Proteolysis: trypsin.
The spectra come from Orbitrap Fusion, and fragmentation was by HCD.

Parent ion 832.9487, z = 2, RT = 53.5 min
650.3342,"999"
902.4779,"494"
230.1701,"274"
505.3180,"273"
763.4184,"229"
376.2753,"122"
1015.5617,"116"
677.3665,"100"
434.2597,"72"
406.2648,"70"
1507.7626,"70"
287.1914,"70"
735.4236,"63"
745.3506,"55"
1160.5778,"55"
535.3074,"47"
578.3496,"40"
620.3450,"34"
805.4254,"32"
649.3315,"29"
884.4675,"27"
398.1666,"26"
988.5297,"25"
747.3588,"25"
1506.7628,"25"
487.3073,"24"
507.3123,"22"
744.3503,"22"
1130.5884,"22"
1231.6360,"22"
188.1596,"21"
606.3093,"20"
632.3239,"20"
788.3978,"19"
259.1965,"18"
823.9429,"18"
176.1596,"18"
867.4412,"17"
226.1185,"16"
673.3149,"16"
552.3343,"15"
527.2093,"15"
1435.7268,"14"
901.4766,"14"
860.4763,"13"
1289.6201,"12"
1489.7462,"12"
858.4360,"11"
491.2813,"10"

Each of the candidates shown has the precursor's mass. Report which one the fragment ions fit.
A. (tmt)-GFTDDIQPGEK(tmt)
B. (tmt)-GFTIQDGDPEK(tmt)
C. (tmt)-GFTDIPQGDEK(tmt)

(tmt)-GFTDIPQGDEK(tmt), option C.

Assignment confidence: very high
Fragment matches: 650.3342 (b4), 902.4779 (y6), 230.1701 (cleaved tag), 505.3180 (y2), 763.4184 (b5), 376.2753 (y1), 1015.5617 (y7), 677.3665 (y4), 434.2597 (b2), 406.2648 (a2), 287.1914 (b1), 735.4236 (a5), 1160.5778 (b9), 535.3074 (b3), 620.3450 (y3), 805.4254 (y5), 884.4675 (y6-H2O), 398.1666 (internal-PQGD), 988.5297 (b7), 487.3073 (y2-H2O), 507.3123 (a3), 1130.5884 (y8), 1231.6360 (y9), 632.3239 (b4-H2O), 788.3978 (y5-NH3), 259.1965 (a1), 823.9429 (p-H2O++), 226.1185 (internal-PQ), 527.2093 (internal-PQGDE), 860.4763 (b6), 1289.6201 (b10)